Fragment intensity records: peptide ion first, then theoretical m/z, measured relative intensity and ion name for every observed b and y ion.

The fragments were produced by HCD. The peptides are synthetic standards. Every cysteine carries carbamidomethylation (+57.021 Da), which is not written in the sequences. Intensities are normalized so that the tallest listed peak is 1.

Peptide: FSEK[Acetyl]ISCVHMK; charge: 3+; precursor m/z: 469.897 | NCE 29
147.113 / 0.14 "y1"; 235.108 / 0.16 "b2"; 278.153 / 0.17 "y2"; 337.659 / 0.02 "y5++"; 381.175 / 0.25 "y6++";
415.212 / 0.29 "y3"; 437.717 / 0.04 "y7++"; 514.281 / 0.19 "y4"; 522.770 / 0.30 "y8++"; 534.256 / 0.18 "b4";
587.291 / 0.10 "y9++"; 630.807 / 0.34 "y10++"; 647.340 / 0.06 "b5"; 674.311 / 0.25 "y5"; 734.372 / 0.02 "b6";
761.343 / 1.00 "y6"; 874.427 / 0.44 "y7"; 1044.533 / 0.10 "y8"

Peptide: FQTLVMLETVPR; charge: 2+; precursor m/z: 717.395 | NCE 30
272.172 / 0.25 "y2"; 276.134 / 0.63 "b2"; 371.240 / 0.10 "y3"; 377.182 / 0.32 "b3"; 472.288 / 0.13 "y4";
490.266 / 0.06 "b4"; 589.334 / 0.04 "b5"; 601.330 / 0.26 "y5"; 714.414 / 0.40 "y6"; 845.455 / 0.98 "y7";
944.523 / 0.85 "y8"; 1057.607 / 0.30 "y9"; 1158.655 / 1.00 "y10"

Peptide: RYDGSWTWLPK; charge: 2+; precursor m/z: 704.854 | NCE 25
147.113 / 0.04 "y1"; 244.166 / 1.00 "y2"; 357.250 / 0.09 "y3"; 433.693 / 0.02 "b7++"; 435.199 / 0.10 "b3";
526.733 / 0.04 "b8++"; 543.329 / 0.03 "y4"; 583.275 / 0.03 "b9++"; 644.377 / 0.02 "y5"; 765.331 / 0.04 "b6";
866.379 / 0.13 "b7"; 974.509 / 0.06 "y8"; 1052.458 / 0.23 "b8"; 1089.536 / 0.01 "y9"; 1165.542 / 0.94 "b9"

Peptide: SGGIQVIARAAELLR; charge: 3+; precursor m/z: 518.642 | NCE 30
145.061 / 0.07 "b2"; 175.119 / 0.02 "y1"; 202.082 / 0.09 "b3"; 315.166 / 0.06 "b4"; 401.287 / 0.02 "y3";
414.756 / 0.02 "y7++"; 443.225 / 0.02 "b5"; 450.275 / 0.08 "y8++"; 506.817 / 0.23 "y9++"; 530.330 / 0.02 "y4";
542.293 / 0.02 "b6"; 556.351 / 0.39 "y10++"; 601.367 / 0.01 "y5"; 620.380 / 1.00 "y11++"; 672.404 / 0.01 "y6";
676.922 / 0.07 "y12++"; 705.433 / 0.24 "y13++"; 733.944 / 0.12 "y14++"

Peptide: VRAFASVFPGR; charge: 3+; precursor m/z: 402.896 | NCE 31
175.119 / 0.33 "y1"; 273.163 / 0.02 "b5++"; 316.679 / 0.13 "b6++"; 329.193 / 0.03 "y3"; 366.214 / 0.06 "b7++";
476.262 / 0.02 "y4"; 554.307 / 1.00 "y10++"; 575.330 / 0.01 "y5"; 632.352 / 0.13 "b6"; 662.362 / 0.03 "y6";
733.399 / 0.02 "y7"; 880.468 / 0.03 "y8"; 951.505 / 0.02 "y9"

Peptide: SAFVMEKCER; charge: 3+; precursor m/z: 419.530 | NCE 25
159.076 / 0.21 "b2"; 175.119 / 0.03 "y1"; 296.647 / 0.02 "y4++"; 304.162 / 0.01 "y2"; 306.145 / 0.03 "b3";
361.169 / 0.02 "y5++"; 426.689 / 0.43 "y6++"; 464.192 / 0.07 "y3"; 476.223 / 0.37 "y7++"; 477.215 / 0.06 "b8++";
549.757 / 1.00 "y8++"; 585.276 / 0.17 "y9++"; 592.287 / 0.09 "y4"; 721.330 / 0.12 "y5"; 852.370 / 0.22 "y6";
951.439 / 0.02 "y7"

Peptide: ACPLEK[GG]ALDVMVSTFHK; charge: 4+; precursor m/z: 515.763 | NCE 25
147.113 / 0.02 "y1"; 232.075 / 0.35 "b2"; 359.698 / 0.03 "y6++"; 407.200 / 0.04 "b6++"; 425.218 / 0.04 "y7++";
431.240 / 0.02 "y3"; 442.212 / 0.03 "b4"; 474.752 / 0.04 "y8++"; 497.266 / 0.04 "y12+++"; 532.266 / 0.07 "y9++";
571.254 / 0.04 "b5"; 588.808 / 0.09 "y10++"; 606.308 / 0.03 "b10++"; 610.326 / 1.00 "y15+++"; 619.320 / 0.19 "y5";
624.326 / 0.06 "y11++"; 718.388 / 0.16 "y6"; 745.395 / 0.03 "y12++"; 849.429 / 0.09 "y7"; 1063.524 / 0.03 "y9"